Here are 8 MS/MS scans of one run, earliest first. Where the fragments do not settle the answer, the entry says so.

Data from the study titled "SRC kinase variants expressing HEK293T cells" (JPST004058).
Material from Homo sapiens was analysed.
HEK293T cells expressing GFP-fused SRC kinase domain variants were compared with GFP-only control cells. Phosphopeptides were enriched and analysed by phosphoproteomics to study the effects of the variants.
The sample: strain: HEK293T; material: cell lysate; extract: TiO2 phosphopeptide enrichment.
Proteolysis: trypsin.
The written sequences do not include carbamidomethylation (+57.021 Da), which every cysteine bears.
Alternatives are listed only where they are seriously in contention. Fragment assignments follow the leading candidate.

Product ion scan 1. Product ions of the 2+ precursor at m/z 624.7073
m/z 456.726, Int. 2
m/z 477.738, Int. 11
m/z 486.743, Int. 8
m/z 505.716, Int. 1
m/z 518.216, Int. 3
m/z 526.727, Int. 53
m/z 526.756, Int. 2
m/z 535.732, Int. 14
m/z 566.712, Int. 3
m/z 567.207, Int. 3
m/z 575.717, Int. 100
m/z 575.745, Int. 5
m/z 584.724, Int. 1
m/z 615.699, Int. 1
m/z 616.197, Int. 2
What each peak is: nothing assigned
Likeliest peptide: unknown

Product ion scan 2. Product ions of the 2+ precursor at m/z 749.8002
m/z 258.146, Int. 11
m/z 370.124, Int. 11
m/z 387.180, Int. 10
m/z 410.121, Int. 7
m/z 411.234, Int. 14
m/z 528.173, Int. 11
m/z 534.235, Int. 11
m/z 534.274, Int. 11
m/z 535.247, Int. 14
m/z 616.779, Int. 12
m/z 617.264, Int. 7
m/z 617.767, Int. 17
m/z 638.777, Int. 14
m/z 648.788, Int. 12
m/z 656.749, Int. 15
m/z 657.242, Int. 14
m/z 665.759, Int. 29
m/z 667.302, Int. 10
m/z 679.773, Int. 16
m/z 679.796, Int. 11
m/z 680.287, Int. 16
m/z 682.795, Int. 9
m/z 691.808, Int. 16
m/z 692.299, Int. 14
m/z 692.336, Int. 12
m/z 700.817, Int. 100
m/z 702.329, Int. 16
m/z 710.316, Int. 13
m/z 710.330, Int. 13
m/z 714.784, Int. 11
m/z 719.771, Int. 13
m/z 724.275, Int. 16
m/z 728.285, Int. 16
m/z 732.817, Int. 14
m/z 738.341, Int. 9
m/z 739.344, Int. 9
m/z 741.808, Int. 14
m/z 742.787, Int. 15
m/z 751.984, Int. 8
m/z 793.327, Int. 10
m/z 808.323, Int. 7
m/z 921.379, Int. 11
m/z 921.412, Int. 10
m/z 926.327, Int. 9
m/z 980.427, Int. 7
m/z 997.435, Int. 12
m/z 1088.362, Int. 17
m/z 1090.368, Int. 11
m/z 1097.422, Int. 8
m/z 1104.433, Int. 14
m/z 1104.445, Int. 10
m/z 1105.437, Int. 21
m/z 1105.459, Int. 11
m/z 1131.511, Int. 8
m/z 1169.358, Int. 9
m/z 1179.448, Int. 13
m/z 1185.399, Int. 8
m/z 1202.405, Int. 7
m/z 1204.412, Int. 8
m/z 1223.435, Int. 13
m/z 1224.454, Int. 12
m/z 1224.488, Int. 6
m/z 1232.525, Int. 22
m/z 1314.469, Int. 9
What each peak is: nothing assigned
Likeliest peptide: unidentified

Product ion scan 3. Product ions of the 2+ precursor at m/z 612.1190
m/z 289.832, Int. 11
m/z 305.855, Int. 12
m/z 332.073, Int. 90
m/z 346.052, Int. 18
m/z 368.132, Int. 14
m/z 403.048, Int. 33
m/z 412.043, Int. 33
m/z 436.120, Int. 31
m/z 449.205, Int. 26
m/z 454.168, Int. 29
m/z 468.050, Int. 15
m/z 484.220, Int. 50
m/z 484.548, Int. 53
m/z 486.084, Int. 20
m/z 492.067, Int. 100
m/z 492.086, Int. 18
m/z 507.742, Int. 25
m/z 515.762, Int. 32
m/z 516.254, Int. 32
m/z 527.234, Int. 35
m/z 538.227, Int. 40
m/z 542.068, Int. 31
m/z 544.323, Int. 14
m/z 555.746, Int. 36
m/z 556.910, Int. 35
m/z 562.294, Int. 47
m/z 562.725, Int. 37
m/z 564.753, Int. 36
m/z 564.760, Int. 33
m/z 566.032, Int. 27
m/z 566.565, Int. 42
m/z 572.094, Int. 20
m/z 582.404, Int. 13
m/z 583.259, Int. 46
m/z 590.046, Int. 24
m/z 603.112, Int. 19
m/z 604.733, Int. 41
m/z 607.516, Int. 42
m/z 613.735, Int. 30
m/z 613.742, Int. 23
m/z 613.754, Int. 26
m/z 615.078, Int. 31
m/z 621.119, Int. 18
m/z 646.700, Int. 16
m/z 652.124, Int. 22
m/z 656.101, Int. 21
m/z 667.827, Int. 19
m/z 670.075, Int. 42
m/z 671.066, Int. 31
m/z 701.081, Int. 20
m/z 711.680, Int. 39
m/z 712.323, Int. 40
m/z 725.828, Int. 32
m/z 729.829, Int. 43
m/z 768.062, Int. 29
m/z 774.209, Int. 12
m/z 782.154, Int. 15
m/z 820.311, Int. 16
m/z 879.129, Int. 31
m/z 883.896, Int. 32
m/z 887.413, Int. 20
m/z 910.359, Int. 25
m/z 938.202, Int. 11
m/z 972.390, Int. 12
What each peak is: nothing assigned
Likeliest peptide: not identified

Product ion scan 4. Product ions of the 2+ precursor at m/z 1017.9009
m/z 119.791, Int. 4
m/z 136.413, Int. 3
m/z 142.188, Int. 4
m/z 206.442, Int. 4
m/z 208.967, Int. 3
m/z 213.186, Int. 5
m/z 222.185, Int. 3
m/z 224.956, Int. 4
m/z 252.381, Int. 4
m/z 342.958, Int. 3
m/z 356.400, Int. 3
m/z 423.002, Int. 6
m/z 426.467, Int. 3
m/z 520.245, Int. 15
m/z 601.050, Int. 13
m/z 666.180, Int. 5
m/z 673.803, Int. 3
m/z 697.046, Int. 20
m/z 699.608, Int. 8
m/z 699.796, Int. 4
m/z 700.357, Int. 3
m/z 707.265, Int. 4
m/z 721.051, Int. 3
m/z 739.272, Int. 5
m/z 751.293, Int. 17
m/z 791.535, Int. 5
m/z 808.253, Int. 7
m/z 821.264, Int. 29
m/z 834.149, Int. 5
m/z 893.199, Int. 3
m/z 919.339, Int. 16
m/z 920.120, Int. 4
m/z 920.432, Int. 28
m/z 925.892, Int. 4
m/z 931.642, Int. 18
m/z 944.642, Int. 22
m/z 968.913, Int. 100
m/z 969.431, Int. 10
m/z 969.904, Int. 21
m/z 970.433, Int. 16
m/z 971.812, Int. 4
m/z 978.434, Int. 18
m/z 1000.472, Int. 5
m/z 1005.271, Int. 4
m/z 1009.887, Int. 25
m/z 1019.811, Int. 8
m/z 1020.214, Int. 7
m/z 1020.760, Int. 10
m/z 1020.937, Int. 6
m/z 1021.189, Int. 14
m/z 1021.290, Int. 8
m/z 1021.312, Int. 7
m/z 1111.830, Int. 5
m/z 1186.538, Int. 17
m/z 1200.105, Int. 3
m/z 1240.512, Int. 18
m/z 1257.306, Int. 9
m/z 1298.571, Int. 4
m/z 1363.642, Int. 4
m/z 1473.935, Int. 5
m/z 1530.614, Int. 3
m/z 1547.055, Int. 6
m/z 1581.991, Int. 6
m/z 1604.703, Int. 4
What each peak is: nothing assigned
Likeliest peptide: no peptide assigned

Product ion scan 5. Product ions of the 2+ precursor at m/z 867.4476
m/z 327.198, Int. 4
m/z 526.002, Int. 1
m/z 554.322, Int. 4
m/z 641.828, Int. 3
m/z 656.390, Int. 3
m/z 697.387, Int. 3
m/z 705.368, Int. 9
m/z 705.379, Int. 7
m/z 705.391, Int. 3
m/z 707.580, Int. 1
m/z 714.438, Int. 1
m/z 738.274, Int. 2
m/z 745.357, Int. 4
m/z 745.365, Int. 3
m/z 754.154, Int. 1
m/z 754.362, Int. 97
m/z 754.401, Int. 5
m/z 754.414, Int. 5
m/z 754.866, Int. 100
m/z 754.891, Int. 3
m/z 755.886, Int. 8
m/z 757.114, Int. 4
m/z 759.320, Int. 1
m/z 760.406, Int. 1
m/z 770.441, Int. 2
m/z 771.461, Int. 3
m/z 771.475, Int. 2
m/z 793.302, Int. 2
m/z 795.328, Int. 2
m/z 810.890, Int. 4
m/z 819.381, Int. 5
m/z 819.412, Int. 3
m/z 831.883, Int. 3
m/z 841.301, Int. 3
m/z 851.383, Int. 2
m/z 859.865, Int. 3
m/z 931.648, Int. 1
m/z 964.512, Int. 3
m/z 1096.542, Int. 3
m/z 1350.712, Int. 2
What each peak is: nothing assigned
Likeliest peptide: no reliable match

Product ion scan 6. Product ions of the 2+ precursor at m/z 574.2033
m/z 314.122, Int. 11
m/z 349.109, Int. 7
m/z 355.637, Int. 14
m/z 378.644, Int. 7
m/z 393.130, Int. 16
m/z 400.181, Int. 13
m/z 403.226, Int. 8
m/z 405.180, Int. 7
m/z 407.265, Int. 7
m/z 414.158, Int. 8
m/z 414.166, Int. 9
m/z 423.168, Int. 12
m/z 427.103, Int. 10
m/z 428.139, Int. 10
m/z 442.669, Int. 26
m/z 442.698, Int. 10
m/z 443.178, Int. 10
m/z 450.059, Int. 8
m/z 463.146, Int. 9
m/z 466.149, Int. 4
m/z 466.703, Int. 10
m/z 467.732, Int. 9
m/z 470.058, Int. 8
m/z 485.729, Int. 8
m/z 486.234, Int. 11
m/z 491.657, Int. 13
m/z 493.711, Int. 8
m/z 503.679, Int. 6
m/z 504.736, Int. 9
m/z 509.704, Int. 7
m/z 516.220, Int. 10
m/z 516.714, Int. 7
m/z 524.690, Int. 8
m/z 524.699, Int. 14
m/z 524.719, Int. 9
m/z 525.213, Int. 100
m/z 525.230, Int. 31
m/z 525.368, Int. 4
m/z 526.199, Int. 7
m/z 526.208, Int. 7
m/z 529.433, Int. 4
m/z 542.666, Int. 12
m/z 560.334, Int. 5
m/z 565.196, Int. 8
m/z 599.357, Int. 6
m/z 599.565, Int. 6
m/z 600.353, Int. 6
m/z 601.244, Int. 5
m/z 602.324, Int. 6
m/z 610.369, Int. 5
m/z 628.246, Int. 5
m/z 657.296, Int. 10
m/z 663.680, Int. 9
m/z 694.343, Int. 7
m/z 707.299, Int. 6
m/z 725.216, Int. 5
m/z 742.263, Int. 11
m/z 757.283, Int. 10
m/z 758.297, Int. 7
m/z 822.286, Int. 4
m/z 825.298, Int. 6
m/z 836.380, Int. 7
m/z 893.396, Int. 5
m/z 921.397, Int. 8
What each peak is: nothing assigned
Likeliest peptide: unidentified

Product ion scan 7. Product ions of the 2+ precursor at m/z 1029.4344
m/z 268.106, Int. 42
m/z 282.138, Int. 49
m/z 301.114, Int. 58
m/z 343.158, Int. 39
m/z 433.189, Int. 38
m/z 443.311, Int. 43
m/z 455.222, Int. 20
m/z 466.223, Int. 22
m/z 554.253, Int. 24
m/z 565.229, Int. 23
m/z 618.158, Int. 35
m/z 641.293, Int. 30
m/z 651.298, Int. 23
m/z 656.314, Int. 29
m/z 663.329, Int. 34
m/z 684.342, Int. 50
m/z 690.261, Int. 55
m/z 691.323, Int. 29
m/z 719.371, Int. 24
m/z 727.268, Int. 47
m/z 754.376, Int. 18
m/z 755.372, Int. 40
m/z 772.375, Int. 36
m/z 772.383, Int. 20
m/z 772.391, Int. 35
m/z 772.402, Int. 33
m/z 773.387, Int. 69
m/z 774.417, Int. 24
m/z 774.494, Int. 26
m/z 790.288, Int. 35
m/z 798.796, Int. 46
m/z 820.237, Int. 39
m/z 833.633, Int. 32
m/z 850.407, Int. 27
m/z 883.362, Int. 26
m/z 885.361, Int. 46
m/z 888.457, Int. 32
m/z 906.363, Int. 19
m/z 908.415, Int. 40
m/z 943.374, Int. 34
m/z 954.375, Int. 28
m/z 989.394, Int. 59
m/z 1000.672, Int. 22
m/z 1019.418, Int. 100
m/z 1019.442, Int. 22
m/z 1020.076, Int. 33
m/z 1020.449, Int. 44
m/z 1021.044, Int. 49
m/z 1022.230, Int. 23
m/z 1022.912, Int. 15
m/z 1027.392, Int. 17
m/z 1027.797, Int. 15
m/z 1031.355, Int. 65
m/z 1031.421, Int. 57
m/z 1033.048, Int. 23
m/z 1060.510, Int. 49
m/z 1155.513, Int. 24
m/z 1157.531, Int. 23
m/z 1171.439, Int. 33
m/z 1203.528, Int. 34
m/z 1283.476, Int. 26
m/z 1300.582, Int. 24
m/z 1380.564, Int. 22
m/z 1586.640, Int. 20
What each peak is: nothing assigned
Likeliest peptide: unidentified

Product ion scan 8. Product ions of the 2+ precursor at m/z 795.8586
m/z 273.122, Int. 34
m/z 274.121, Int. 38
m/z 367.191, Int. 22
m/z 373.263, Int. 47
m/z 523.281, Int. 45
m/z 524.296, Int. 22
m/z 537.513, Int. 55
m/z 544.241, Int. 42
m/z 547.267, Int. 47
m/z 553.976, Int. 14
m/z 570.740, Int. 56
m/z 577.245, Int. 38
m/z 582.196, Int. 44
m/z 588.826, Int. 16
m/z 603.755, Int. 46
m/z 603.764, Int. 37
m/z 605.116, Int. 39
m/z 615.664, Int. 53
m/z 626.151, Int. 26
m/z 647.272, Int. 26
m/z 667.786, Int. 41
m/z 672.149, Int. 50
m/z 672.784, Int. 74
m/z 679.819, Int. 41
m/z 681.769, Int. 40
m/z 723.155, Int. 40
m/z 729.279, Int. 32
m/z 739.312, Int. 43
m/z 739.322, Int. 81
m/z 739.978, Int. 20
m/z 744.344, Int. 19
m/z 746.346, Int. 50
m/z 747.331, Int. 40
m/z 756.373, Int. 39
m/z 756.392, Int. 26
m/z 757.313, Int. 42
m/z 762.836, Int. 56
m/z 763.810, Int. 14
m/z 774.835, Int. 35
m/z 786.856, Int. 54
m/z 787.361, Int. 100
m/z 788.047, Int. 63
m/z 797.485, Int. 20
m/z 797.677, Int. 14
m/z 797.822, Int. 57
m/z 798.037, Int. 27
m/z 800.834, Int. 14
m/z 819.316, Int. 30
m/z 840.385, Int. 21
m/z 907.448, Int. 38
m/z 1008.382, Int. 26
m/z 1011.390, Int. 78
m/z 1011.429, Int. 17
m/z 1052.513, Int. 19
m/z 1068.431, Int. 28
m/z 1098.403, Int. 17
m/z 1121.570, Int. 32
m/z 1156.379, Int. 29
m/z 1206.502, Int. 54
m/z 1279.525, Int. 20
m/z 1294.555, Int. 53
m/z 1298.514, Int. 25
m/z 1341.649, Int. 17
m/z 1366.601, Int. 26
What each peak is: nothing assigned
Likeliest peptide: no confident match